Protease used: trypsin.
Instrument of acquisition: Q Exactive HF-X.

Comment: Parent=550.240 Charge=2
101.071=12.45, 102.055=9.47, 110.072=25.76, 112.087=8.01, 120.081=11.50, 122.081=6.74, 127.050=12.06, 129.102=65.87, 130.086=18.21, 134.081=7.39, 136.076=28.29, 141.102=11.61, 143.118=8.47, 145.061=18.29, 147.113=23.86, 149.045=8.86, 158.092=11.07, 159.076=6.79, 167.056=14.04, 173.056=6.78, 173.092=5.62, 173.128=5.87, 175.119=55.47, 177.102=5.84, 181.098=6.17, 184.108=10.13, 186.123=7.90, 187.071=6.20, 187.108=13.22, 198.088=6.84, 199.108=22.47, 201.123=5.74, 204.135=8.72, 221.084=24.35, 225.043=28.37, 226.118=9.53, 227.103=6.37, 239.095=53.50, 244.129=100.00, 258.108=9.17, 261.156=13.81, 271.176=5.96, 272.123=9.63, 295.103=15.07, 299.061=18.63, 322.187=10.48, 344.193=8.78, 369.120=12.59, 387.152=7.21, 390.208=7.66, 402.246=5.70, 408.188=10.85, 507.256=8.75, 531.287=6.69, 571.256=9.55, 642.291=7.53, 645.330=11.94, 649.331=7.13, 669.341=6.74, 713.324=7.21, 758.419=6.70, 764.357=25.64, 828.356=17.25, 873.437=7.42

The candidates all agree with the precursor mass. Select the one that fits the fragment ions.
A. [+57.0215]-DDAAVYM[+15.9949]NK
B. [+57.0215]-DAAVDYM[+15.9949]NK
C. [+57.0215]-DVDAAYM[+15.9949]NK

Answer: C

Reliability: probable
Peak assignments:
129.102 → y1-H2O
130.086 → y1-NH3
136.076 → imm. Y
145.061 → a1
147.113 → y1
173.056 → b1
244.129 → a2
258.108 → DAA internal
261.156 → y2
272.123 → b2
344.193 → y3-CH4SO
387.152 → b3
408.188 → y3
507.256 → y4-CH4SO
571.256 → y4
642.291 → y5
649.331 → y6-CH4SO
713.324 → y6
764.357 → y7-CH4SO
828.356 → y7